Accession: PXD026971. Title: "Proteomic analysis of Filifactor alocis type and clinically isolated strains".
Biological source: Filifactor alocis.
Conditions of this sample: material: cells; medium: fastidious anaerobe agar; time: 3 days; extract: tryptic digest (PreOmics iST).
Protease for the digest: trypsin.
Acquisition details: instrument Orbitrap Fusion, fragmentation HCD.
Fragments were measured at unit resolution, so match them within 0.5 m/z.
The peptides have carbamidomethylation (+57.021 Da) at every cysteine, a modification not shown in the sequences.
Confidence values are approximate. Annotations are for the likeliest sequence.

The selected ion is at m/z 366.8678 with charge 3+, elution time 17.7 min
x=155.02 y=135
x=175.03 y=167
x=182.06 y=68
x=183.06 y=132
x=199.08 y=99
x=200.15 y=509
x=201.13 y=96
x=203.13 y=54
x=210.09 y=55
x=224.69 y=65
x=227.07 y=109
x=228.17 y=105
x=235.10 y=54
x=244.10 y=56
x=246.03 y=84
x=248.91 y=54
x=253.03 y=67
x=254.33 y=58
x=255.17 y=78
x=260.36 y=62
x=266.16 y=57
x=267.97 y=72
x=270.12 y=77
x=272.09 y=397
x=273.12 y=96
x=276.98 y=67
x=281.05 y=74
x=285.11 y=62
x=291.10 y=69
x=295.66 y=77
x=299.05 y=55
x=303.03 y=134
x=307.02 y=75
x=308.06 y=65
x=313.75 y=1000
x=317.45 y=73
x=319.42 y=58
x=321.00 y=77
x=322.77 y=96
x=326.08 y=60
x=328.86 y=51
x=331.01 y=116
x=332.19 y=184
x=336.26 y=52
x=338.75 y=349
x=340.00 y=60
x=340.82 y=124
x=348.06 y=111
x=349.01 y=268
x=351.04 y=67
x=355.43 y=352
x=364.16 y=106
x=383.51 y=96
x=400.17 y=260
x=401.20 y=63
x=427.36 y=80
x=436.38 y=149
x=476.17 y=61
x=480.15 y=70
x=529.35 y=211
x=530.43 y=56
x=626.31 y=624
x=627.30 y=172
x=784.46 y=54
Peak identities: y1 +R at 175.03; y2 +P at 272.09; y3 +K at 400.17; y4 +E at 529.35; y5 +P at 626.31; y5^2+ at 313.75; y6^2+ +T at 364.16; y7 +G at 784.46; y8^2+ +S at 436.38; y8-H2O^2+ at 427.36; b2-H2O at 210.09; a2 at 200.15; y3 iso1 at 401.20; y4 iso1 at 530.43; y5 iso1 at 627.30
Match: NLSGTPEKPR, probability 99%
Calculated mass: 1097.5829 Da
Share of listed intensity explained: 45%
From protein: Large ribosomal subunit protein uL18 (rplR, D6GQ56)
Taxon: Filifactor alocis
Neutral mass: 1097.582 Da